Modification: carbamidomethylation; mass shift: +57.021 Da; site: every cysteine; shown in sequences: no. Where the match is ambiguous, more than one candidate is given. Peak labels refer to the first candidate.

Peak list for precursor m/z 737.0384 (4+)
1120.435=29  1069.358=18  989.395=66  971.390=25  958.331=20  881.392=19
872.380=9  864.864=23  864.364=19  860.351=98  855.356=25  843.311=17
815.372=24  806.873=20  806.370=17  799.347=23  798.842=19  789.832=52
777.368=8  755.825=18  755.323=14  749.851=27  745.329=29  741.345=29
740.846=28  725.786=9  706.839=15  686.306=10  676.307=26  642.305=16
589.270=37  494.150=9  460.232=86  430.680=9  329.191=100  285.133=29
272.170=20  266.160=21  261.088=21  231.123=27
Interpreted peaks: 272.170: y2, 329.191: y3, 460.232: y4, 589.270: y5, 676.307: y6, 843.311: y7, 958.331: y8, 266.160: b2, 755.323: b14^2, 798.842: b15^2, 864.364: b16^2, 745.329: y7-H3PO4, 860.351: y8-H3PO4, 430.680: y8-H3PO4^2, 989.395: y9-H3PO4, 1069.358: y9-H2O, 1120.435: y10-H3PO4, 642.305: b12-H3PO4^2, 749.851: b15-H3PO4^2, 789.832: b15-H2O^2, 815.372: b16-H3PO4^2, 855.356: b16-H2O^2, 261.088: int(ME), 285.133: int(HF), 755.825: b14^2+i, 799.347: b15^2+i, 864.864: b16^2+i
First choice: KHFESTGRAS(+79.97)AEGASMMEDS(+79.97)SEMGPR 0.50; alternatively KHFES(+79.97)TGRASAEGASMMEDS(+79.97)SEMGPR 0.30; alternatively KHFEST(+79.97)GRASAEGASMMEDS(+79.97)SEMGPR 0.15
The peaks do not settle the modification site.
Observed mass: 2944.124 Da

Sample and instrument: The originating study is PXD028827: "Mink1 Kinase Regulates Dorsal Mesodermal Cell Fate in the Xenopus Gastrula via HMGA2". The biological material was derived from Xenopus tropicalis. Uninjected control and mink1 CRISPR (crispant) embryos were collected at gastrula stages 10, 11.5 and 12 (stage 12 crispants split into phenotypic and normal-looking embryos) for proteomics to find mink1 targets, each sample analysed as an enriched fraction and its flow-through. Sample conditions: material: whole embryo lysate, soluble fraction; genotype: mink1 crispant; treatment: Cas9 with mink1 sgRNA injection; time: stage 12. The instrument used was LTQ Orbitrap Elite.